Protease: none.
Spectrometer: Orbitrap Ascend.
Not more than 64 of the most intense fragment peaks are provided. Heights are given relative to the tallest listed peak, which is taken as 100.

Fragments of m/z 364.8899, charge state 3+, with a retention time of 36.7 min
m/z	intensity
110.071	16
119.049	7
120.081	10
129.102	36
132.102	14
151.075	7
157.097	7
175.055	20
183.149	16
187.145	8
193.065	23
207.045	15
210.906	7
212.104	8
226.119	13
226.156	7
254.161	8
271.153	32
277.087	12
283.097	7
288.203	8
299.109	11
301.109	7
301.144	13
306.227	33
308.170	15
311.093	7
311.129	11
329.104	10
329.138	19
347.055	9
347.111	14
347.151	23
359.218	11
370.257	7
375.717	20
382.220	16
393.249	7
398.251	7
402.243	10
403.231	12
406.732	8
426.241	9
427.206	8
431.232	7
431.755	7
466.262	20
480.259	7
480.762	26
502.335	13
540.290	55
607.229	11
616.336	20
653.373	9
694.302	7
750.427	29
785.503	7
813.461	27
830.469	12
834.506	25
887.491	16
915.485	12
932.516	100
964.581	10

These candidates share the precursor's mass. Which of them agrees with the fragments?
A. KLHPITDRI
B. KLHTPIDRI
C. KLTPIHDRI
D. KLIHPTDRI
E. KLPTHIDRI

Answer: C, KLTPIHDRI.

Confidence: 99%
Ion assignments:
y1 +I: 132.102
y2 +R: 288.203
y3 +D: 403.231
y4 +H: 540.290
y5 +I: 653.373
y6 +P: 750.427
y6(2+): 375.717
y7(2+) +T: 426.241
p-NH3(3+): 359.218
imm(H): 110.071